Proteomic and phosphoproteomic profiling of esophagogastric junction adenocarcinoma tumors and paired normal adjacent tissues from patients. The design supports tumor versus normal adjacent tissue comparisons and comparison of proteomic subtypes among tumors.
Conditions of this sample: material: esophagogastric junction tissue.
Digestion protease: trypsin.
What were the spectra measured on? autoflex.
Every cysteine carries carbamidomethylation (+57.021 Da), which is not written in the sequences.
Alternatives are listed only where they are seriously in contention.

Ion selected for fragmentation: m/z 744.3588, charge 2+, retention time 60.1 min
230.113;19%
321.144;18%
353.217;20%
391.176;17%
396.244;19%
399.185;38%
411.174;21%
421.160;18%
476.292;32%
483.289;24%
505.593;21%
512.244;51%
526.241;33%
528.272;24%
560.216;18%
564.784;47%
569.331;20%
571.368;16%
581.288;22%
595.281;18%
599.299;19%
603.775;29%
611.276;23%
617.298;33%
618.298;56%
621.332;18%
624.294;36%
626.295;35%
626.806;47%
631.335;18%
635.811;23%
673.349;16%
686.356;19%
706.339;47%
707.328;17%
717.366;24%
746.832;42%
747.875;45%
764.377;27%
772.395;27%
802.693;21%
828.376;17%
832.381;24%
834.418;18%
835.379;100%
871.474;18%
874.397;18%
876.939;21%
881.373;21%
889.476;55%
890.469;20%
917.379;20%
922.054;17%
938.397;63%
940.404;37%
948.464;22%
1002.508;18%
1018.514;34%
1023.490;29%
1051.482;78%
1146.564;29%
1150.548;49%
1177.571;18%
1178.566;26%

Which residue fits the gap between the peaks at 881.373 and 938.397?
gap=57.024; residue=glycine (G); residue mass=57.021

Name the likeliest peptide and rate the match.
VNIHCPCGLVTAF (prob. 0.99)

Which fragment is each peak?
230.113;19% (n/a)
321.144;18% (n/a)
353.217;20% (n/a)
391.176;17% (n/a)
396.244;19% (n/a)
399.185;38% (n/a)
411.174;21% (n/a)
421.160;18% (n/a)
476.292;32% (n/a)
483.289;24% (n/a)
505.593;21% (n/a)
512.244;51% (n/a)
526.241;33% (b9^2+)
528.272;24% (n/a)
560.216;18% (n/a)
564.784;47% (n/a)
569.331;20% (n/a)
571.368;16% (n/a)
581.288;22% (n/a)
595.281;18% (n/a)
599.299;19% (n/a)
603.775;29% (n/a)
611.276;23% (n/a)
617.298;33% (b11-H2O^2+)
618.298;56% (n/a)
621.332;18% (n/a)
624.294;36% (b5)
626.295;35% (b11^2+)
626.806;47% (n/a)
631.335;18% (n/a)
635.811;23% (n/a)
673.349;16% (n/a)
686.356;19% (n/a)
706.339;47% (n/a)
707.328;17% (n/a)
717.366;24% (n/a)
746.832;42% (n/a)
747.875;45% (n/a)
764.377;27% (n/a)
772.395;27% (n/a)
802.693;21% (n/a)
828.376;17% (n/a)
832.381;24% (n/a)
834.418;18% (n/a)
835.379;100% (n/a)
871.474;18% (n/a)
874.397;18% (n/a)
876.939;21% (n/a)
881.373;21% (b7)
889.476;55% (n/a)
890.469;20% (n/a)
917.379;20% (n/a)
922.054;17% (n/a)
938.397;63% (b8)
940.404;37% (n/a)
948.464;22% (n/a)
1002.508;18% (n/a)
1018.514;34% (n/a)
1023.490;29% (a9)
1051.482;78% (b9)
1146.564;29% (n/a)
1150.548;49% (b10)
1177.571;18% (n/a)
1178.566;26% (n/a)

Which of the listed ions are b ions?
b5, b7, b8, b9, b10 and b11.

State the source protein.
Trans-3-hydroxy-L-proline dehydratase (L3HYPDH, Q96EM0), residues 133 to 145.

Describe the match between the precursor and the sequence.
The calculated value is m/z 744.3603, and the resulting error is -2.0 ppm.

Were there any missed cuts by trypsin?
Missed cleavages: none.